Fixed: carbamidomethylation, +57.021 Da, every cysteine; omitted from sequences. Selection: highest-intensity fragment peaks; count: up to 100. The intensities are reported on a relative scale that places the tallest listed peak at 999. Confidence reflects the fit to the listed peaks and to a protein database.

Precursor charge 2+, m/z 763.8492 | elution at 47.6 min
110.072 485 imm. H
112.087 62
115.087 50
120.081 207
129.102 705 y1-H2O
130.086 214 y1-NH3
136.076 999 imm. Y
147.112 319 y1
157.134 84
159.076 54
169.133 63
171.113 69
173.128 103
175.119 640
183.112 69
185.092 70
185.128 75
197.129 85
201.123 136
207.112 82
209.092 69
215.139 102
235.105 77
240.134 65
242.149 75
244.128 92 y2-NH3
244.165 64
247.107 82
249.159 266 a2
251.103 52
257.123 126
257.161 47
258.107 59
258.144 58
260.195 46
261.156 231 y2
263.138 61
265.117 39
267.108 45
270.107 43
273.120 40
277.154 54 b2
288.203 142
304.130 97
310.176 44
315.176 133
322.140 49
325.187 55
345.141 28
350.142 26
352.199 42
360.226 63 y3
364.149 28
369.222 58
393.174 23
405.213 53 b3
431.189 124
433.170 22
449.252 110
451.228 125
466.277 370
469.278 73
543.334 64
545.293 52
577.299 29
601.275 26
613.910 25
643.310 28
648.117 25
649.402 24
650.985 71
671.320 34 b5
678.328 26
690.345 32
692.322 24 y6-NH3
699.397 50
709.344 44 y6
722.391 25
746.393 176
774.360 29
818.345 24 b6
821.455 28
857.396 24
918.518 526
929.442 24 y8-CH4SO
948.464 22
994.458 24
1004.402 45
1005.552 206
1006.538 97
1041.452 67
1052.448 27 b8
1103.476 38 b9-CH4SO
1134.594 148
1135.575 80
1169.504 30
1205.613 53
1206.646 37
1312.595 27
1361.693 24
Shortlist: {"YIQEHM(ox)AYDVNK": 0.99}
Monoisotopic mass: 1525.6871 Da
Cleavages seen: 8 of 11
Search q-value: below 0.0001
Measured neutral mass: 1525.684 Da
Order taken from the database: Y1-I2, E4-H5, A7-Y8

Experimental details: The sample comes from Schistosoma mansoni. Sample conditions: material: male head; time: adult, 45 days after mouse infection; sex: male. Proteolytic enzyme: trypsin.